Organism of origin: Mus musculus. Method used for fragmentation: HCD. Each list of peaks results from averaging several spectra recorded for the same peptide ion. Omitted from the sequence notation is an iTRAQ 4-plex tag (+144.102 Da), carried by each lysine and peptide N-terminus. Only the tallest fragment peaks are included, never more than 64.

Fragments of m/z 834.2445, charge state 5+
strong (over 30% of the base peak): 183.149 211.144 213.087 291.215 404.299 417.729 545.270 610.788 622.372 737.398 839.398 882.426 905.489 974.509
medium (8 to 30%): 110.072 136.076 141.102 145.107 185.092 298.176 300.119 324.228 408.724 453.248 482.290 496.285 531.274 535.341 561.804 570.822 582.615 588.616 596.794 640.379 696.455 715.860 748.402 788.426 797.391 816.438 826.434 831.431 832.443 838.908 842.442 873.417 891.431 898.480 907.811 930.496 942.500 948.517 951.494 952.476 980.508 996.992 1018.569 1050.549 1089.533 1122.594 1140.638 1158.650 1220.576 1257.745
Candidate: RSS[Phospho]QGVLHMPLYTSPIVKNPFMSPLLAPDSMLK, low, 55% / RS[Phospho]SQGVLHMPLYTSPIVKNPFMSPLLAPDSMLK, low, 45%
Localization is not certain.
Species: Mus musculus
Peak identities, taking the likeliest candidate: 417.729 y6^2 | 291.215 y1 | 622.372 y4 | 404.299 y2 | 545.270 b8^2 | 737.398 y5 | 905.489 y7 | 211.144 internal PL | 610.788 b9^2 | 183.149 internal PL-CO | 213.087 internal PD | 882.426 b14-H2O^2 | 839.398 b6 | 952.476 b7 | 1220.576 b9 | 110.072 immonium H | 838.908 b13-H2O^2 | 300.119 internal PDS | 715.860 b11^2 | 1018.569 y8 | 535.341 y3 | 185.092 internal SP | 797.391 b12^2 | 980.508 b23^3 | 1050.549 b25^3 | 453.248 y7^2 | 826.434 b19^3 | 324.228 internal PLL | 907.811 b21^3 | 951.494 b22^3 | 561.804 b9-H3PO4^2 | 1089.533 b8 | 788.426 b18^3 | 408.724 y6-H2O^2 | 145.107 cleaved tag | 298.176 internal SPI | 891.431 b14^2 | 1122.594 b9-H3PO4 | 696.455 internal PIVKN | 816.438 y6-H2O | 136.076 immonium Y | 496.285 b8-H3PO4^2 | 842.442 b14-H3PO4^2 | 748.402 b12-H3PO4^2